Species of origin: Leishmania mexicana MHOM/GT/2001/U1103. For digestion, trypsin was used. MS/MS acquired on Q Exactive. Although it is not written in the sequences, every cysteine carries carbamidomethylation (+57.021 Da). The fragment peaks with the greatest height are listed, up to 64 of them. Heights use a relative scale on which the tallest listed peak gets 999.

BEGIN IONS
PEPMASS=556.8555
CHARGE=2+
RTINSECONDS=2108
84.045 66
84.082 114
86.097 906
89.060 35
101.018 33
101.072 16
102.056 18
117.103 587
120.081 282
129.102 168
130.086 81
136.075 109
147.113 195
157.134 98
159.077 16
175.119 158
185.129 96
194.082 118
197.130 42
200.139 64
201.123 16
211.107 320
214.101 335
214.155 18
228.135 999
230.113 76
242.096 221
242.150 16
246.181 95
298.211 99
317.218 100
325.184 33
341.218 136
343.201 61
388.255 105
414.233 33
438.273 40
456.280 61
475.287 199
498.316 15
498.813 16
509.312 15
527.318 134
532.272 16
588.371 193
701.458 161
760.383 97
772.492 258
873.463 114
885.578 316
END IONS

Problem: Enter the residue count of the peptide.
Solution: The peptide has 11 residues.

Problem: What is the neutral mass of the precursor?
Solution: Multiplying (m/z − 1.00728) by 2 gives a neutral mass of 1111.696 Da.

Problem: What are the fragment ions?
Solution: b2 at 228.135, immonium L/I at 86.097, b2-17 at 211.107, y9 at 885.578, y8 at 772.492, y5 at 475.287, y1 at 147.113, y6 at 588.371, y1-18 at 129.102, y7 at 701.458, b3 at 341.218, immonium K-17 at 84.082, y4 at 388.255, y3 at 317.218, int. LAI at 298.211, int. LA-28 at 157.134, int. LA at 185.129, y2 at 246.181, y1-17 at 130.086, int. SAA at 230.113, immonium Q-17 at 84.045, a2 at 200.139, int. QL-28 at 214.155, int. QL at 242.150, immonium Q at 101.072, int. LS at 201.123, int. SA at 159.077, y10-17^2+ at 498.813, y10-18^2+ at 498.316

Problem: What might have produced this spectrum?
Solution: VQLAILSAAVK
Probability correct: 99%

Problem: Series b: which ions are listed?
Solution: b2 and b3.

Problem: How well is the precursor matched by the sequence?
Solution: m/z calculated: 556.8555. Resulting error: 0.0 ppm.

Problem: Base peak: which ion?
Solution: The ion b2 gives the peak at m/z 228.135; it corresponds to the first 2 residues (VQ), charge 1+.